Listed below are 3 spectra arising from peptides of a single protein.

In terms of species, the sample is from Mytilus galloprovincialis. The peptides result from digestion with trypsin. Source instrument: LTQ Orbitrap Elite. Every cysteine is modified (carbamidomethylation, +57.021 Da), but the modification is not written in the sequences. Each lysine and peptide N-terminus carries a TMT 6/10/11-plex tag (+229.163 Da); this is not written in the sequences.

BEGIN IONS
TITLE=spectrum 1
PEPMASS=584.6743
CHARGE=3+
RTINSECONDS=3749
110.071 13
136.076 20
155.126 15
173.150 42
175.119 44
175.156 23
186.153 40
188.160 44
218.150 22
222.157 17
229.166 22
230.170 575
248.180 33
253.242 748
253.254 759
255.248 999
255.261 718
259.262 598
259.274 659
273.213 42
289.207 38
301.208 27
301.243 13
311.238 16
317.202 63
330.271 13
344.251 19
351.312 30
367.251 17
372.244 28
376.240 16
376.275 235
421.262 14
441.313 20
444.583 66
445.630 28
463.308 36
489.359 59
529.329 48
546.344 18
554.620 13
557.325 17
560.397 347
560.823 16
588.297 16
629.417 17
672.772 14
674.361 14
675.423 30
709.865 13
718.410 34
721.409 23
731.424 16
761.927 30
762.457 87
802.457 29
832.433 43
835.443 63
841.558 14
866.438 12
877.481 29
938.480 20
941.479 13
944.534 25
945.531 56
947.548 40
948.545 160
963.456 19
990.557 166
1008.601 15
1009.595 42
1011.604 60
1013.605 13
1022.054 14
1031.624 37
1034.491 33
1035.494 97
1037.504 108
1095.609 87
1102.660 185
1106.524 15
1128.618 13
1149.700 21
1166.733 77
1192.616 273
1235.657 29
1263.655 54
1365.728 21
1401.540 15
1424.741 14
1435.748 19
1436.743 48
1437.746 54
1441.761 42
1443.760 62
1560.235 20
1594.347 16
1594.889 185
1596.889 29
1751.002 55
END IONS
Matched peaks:
376.275,y1
489.359,y2
560.397,y3
675.423,y4
762.457,y5
877.481,y6
718.410,y9²⁺
317.202,b1
990.557,b5
1192.616,b7
1263.655,b8
372.244,b3-H2O²⁺
588.297,b7-NH3²⁺
289.207,a1
376.240,a2
1235.657,a8
230.170,cleaved tag
Match: SSKNDSN[+0.9840]AIK (near certain)

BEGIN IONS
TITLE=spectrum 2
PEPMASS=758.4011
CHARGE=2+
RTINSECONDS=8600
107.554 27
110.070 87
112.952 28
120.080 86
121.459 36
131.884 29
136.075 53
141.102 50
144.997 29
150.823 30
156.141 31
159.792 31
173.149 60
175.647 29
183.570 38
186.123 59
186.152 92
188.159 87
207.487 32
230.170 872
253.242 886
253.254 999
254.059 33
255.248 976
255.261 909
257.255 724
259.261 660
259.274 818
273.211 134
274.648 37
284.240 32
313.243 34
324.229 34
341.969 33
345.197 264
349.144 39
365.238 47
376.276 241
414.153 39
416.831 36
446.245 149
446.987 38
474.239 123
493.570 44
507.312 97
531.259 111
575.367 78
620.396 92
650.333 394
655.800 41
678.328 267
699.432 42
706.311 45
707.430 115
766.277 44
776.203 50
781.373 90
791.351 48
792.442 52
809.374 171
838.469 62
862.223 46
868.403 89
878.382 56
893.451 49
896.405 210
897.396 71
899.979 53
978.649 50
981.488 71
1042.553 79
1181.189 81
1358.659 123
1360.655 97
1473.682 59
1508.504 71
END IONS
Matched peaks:
376.276,y1
507.312,y2
620.396,y3
707.430,y4
838.469,y5
1042.553,y7
345.197,b1
474.239,b2
531.259,b3
678.328,b4
809.374,b5
896.405,b6
791.351,b5-H2O
878.382,b6-H2O
446.245,a2
650.333,a4
781.373,a5
868.403,a6
120.080,imm. F
230.170,cleaved tag
Match: N[+0.9840]EGFMSLMK (near certain)

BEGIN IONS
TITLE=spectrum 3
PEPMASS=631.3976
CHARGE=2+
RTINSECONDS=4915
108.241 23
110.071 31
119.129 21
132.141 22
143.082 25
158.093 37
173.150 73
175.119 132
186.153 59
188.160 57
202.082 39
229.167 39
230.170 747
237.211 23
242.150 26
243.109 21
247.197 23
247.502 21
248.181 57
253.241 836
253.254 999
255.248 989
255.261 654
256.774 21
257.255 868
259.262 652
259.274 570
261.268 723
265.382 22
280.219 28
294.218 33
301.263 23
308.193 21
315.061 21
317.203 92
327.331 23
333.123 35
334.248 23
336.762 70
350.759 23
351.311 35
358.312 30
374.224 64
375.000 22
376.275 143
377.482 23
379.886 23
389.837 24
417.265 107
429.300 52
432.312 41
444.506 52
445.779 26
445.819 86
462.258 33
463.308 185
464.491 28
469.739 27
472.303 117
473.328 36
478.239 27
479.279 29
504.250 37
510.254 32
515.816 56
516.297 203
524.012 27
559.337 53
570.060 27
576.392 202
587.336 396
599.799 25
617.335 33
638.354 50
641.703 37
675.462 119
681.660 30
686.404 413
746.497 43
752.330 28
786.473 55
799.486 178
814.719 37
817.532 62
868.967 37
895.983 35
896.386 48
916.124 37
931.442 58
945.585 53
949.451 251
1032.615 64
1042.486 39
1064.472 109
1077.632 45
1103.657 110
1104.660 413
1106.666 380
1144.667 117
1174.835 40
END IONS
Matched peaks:
376.275,y1
463.308,y2
576.392,y3
675.462,y4
746.497,y5
817.532,y6
945.585,y8
317.203,b1
374.224,b2
516.297,b4
587.336,b5
686.404,b6
799.486,b7
417.265,a3
559.337,a5
230.170,cleaved tag
Match: SGAAAVISK (near certain)

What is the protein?
ADP/ATP translocase (MGAL_10B012675, A0A8B6GV47).

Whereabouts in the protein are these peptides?
SGAAAVISK (14-22), SSKNDSNAIK (101-110), NEGFMSLMK (260-268).

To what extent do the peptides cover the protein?
They cover 9% of the protein, 28 of its 303 residues.